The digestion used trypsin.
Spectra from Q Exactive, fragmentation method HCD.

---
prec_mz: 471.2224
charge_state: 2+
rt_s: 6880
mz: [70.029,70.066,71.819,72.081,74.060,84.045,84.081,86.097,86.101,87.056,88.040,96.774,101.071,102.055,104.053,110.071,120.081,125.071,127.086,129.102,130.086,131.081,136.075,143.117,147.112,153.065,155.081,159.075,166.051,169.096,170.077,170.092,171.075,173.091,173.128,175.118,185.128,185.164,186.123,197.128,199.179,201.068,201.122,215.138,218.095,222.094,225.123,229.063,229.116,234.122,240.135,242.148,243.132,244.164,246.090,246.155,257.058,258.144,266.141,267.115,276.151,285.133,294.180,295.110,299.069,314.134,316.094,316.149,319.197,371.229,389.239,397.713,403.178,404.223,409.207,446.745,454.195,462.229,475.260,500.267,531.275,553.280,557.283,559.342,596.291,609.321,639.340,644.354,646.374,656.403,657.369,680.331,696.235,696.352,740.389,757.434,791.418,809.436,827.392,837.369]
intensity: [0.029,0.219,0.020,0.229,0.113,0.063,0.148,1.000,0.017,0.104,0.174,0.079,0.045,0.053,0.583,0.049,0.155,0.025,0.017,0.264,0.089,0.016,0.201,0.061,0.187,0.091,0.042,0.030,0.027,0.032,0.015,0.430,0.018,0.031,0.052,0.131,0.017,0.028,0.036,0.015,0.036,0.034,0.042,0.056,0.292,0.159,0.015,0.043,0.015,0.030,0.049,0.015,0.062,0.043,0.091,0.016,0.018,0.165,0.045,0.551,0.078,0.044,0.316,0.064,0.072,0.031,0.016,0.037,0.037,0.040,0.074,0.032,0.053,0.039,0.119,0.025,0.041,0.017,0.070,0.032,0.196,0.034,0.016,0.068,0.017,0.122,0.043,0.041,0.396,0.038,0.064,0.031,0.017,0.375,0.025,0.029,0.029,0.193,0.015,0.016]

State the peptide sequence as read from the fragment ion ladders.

Precursor m/z 471.2224 at 2+ works out to 940.430 Da neutral mass.

Reading the y ions from the C-terminus, with water plus a proton (19.018) as the start:
y1 147.112: +128.094 = K
y2 294.180: +147.068 = F
y3 409.207: +115.027 = D
y5 609.321: +200.114 = possibly L/I + S, or T + V (order not shown)
y6 696.352: +87.031 = S
y7 827.392: +131.040 = M
From the end of the y ladder to the whole peptide (MH+): 114.05 = N

Result: NMS{200.114}DFK, incomplete where a mass is shown.

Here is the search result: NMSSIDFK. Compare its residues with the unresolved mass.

Gap 200.114 -> SI (200.116)
Its calculated mass is 940.432 Da, and the precursor gives 940.430.

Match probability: 0.99
Ion assignments: 147.11 y1, 294.18 y2, 409.21 y3, 609.32 y5, 696.35 y6, 827.39 y7, 246.09 b2, 129.10 y1-H2O, 130.09 y1-NH3, 229.06 b2-NH3, 316.09 b3-NH3, 87.06 a1, 218.10 a2, 316.15 internal-SID, 403.18 internal-SSID, 84.08 imm. K-NH3, 86.10 imm. L/I, 88.04 imm. D, 104.05 imm. M, 120.08 imm. F
Probable co-eluting peptide: MYSGILEK (2+, m/z 470.74): 295.11 b2, 389.24 y3, 559.34 y5, 646.37 y6, 809.44 y7